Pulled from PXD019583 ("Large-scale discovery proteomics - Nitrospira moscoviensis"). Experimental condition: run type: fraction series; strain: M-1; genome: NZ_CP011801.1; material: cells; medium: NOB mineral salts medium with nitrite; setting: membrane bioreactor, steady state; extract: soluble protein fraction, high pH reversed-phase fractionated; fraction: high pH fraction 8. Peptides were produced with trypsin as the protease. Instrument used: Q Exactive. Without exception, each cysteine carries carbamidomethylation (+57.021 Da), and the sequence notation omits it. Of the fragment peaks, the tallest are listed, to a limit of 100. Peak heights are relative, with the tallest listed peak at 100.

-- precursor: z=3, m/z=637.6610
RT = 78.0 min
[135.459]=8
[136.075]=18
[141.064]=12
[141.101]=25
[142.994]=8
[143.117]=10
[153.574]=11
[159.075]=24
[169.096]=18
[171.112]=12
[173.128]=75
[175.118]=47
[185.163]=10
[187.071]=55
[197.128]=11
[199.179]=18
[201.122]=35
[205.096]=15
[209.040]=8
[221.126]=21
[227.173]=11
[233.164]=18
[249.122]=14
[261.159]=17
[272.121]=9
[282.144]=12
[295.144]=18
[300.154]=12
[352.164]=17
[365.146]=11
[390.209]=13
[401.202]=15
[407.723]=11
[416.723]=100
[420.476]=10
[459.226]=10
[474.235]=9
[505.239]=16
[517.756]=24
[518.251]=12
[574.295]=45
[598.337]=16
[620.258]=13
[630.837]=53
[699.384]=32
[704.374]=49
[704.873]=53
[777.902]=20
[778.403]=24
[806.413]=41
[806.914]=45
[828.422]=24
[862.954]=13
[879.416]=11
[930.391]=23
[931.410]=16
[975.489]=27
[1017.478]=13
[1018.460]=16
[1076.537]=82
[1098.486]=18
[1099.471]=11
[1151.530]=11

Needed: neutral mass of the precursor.
1909.961 Da. Working: subtract the proton mass 1.00728 from the m/z, then multiply by 3.

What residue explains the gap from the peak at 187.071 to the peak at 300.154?
That is a gap of 113.083, so it matches leucine or isoleucine (L/I) (residue mass 113.084).

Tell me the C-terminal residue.
Arginine (R).

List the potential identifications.
GELGFFIISDGSPRPYR (confidence 99%)

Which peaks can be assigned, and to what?
136.075	imm. Y
159.075	a(2)
175.118	y(1)
187.071	b(2)
282.144	b(3)-H2O
300.154	b(3)
352.164	GFF internal
407.723	y(7)-H2O²⁺
416.723	y(7)²⁺
474.235	y(8)²⁺
517.756	y(9)²⁺
574.295	y(10)²⁺
630.837	y(11)²⁺
704.374	y(12)²⁺
704.873	y(12)²⁺ iso1
777.902	y(13)²⁺
778.403	b(15)-H2O²⁺
806.413	y(14)²⁺
806.914	y(14)²⁺ iso1
862.954	y(15)²⁺
1017.478	y(9)-NH3

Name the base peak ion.
Peak at m/z 416.723, assigned y(7)²⁺: the last 7 residues (GSPRPYR), charge 2+.

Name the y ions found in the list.
y1, y7, y8, y9, y10, y11, y12, y13, y14 and y15.

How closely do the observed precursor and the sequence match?
Calculated m/z 637.6635 implies an error of -3.9 ppm.